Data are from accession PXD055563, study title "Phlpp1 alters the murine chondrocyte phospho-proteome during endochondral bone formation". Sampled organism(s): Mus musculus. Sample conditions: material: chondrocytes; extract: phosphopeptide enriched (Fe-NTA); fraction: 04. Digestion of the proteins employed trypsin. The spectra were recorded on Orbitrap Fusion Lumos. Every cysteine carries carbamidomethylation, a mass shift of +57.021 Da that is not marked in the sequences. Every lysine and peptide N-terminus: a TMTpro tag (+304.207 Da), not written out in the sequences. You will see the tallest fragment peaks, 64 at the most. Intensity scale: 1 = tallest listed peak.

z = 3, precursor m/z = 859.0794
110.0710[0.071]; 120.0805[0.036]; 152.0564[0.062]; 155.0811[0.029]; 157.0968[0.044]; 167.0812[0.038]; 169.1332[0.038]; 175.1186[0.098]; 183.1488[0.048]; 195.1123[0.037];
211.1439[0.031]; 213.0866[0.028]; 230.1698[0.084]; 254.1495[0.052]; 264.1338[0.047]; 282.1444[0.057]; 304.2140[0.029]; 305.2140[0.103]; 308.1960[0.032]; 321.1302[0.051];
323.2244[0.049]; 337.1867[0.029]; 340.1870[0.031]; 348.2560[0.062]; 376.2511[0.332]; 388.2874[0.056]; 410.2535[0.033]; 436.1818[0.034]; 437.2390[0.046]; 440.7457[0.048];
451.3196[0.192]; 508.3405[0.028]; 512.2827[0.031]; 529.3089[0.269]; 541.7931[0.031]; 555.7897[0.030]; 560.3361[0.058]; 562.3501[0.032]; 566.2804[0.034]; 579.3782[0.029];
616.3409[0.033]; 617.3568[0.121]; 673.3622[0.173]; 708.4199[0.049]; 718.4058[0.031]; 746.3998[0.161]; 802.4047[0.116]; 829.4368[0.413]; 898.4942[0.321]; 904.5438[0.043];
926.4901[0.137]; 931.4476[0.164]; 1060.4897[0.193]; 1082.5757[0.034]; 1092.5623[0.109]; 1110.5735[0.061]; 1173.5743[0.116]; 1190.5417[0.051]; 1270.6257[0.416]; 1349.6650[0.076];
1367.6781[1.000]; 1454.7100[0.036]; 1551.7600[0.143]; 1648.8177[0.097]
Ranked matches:
- APSGET[Phospho]PPSPPLEEEGSPGLSR (prob. 0.99)
Mods: phosphorylation on T6; Formula: C101[13C]7H173N26[15N]2O42P; Monoisotopic mass: 2574.2175 Da; Mass error: -0.5 ppm; Matched intensity: 75%; Precursor neutral mass: 2574.216 Da; Order not fixed by the main ion series: P2-S3, P18-S21
Peaks accounted for:
ion	m/z
int PG	155.0811
y(1)	175.1186
int PL-CO	183.1488
int PP	195.1123
int PL	211.1439
int PPS-H2O	264.1338
int PPS	282.1444
whole tag	305.2140
int PPL	308.1960
y(7)++	337.1867
int PLE	340.1870
a(1)	348.2560
b(1)	376.2511
int PPLE	437.2390
y(5)-NH3	512.2827
y(5)	529.3089
b(3)	560.3361
int PPLEE	566.2804
y(6)	616.3409
b(4)	617.3568
y(7)	673.3622
a(5)	718.4058
b(5)	746.3998
y(8)	802.4047
b(6)-H3PO4	829.4368
b(7)-H3PO4	926.4901
y(9)	931.4476
y(10)	1060.4897
b(9)-H3PO4	1110.5735
y(11)	1173.5743
b(9)-H2O	1190.5417
y(12)	1270.6257
y(13)-H2O	1349.6650
y(13)	1367.6781
y(14)	1454.7100
y(15)	1551.7600
y(16)	1648.8177